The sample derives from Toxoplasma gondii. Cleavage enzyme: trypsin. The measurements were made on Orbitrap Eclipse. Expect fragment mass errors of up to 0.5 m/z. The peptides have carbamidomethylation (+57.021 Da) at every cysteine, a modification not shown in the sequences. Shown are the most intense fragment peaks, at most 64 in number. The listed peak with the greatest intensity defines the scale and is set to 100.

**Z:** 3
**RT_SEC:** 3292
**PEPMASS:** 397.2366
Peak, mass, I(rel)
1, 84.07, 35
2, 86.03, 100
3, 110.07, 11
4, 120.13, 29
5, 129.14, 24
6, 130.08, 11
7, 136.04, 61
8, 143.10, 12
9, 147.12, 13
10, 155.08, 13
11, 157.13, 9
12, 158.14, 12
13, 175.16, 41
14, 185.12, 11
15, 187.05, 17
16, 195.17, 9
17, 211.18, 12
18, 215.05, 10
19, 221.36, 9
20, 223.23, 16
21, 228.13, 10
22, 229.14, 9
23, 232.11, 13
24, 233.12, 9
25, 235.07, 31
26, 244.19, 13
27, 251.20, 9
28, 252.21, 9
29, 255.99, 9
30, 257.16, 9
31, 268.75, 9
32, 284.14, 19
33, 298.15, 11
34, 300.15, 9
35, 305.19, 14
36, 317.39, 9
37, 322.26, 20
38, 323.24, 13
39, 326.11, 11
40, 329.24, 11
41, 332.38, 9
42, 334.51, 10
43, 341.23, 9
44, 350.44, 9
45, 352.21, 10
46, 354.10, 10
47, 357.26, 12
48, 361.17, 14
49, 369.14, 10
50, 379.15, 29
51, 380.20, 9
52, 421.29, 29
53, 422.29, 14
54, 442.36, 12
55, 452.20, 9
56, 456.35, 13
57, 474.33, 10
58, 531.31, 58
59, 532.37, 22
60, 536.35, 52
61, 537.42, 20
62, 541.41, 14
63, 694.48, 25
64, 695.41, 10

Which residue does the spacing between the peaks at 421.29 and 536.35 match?
Subtraction gives 115.06, which matches the residue mass of aspartate (D) (115.03).

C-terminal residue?
Arginine, written R.

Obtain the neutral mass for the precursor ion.
The expression (m/z − 1.00728) × 3 evaluates to 1188.688 Da.

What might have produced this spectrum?
IKEVAIDVFR [very high]

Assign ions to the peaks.
y1 (175.16), y2 (322.26), y3 (421.29), y4 (536.35), b5 (541.41), y1-H2O (157.13), y1-NH3 (158.14), y2-NH3 (305.19), L/I immonium (86.03), F immonium (120.13), y4 iso1 (537.42)

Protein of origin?
Microneme protein MIC11 (MIC11, A0A125YJF8), residues 182 to 191.

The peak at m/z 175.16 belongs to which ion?
m/z 175.16 represents y1, namely the last residue (R), charge 1+.

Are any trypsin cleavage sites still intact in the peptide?
Cleavage did not occur after K2; the total is 1.